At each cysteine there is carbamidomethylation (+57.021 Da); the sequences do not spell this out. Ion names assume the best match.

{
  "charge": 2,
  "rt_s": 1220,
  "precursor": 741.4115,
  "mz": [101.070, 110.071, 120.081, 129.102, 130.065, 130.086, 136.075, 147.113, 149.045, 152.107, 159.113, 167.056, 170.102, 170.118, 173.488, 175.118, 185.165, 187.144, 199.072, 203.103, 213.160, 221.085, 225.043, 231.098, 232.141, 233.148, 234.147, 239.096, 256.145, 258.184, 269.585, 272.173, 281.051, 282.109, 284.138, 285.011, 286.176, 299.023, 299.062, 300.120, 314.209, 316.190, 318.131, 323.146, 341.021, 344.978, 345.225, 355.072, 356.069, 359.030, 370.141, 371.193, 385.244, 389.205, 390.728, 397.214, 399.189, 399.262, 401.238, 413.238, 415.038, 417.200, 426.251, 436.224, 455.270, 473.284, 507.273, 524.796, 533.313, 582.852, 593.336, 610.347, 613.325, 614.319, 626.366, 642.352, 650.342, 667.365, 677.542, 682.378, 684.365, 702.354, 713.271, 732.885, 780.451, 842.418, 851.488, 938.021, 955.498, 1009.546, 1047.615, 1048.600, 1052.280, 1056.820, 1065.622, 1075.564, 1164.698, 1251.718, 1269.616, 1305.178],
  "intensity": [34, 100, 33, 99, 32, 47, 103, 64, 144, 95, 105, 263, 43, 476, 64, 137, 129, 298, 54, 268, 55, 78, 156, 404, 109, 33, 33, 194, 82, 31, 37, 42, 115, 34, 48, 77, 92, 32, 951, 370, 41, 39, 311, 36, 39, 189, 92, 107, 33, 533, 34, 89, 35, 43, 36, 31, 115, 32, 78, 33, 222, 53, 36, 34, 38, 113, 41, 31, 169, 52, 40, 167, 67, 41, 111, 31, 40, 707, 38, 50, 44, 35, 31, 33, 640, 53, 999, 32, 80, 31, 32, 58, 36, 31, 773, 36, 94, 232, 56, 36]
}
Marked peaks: y1 +R 175.118 | y2 +G 232.141 | y3 +L 345.225 | y4 +Q 473.284 | y5 +H 610.347 | y6 +G 667.365 | y7 +L 780.451 | y7 2+ 390.728 | y8 +A 851.488 | y8 2+ 426.251 | y9 +K[hydroxyisobutyryl] 1065.622 | y9 2+ 533.313 | y10 +V 1164.698 | y10 2+ 582.852 | y11 +S 1251.718 | y11 2+ 626.366 | b2 +TE 231.098 | b3 +S 318.131 | b4 +V 417.200 | b9 1009.546 | y4-H2O 455.270 | y6-NH3 650.342 | y9-NH3 1048.600 | y9-NH3 2+ 524.796 | y12-NH3 2+ 682.378 | b3-H2O 300.120 | b4-H2O 399.189 | b5-H2O 613.325 | b6-H2O 684.365 | a2 203.103 | a4 389.205 | p-NH3 2+ 732.885 | internal K[hydroxyisobutyryl]A-CO 258.184 | internal K[hydroxyisobutyryl]A 286.176 | internal VK[hydroxyisobutyryl] 314.209 | internal GHQ 323.146 | internal VK[hydroxyisobutyryl]A 385.244 | internal K[hydroxyisobutyryl]AL 399.262 | internal SVK[hydroxyisobutyryl] 401.238 | Imm-Q 101.070 | Imm-H 110.071
Best match: TESVK[hydroxyisobutyryl]ALGHQLGR
Estimated probability: 0.90
Could also be: none
Formula: C63H108N20O21; Calculated mass: 1480.7998 Da; Error: +5.8 ppm; Share of listed intensity explained: 53%; Bonds covered: 11 of 12; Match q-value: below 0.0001; Protein: Cytoplasmic dynein 1 heavy chain 1 (Dync1h1, Q9JHU4); Protein positions: 1911-1923; Observed mass: 1480.808 Da; Order not fixed by the main ion series: T1-E2

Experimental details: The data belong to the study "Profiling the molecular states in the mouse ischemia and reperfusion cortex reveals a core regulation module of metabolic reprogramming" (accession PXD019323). The sample was obtained from Mus musculus. The protein sample was treated with trypsin for digestion. Instrument and fragmentation method: Q Exactive Plus, HCD.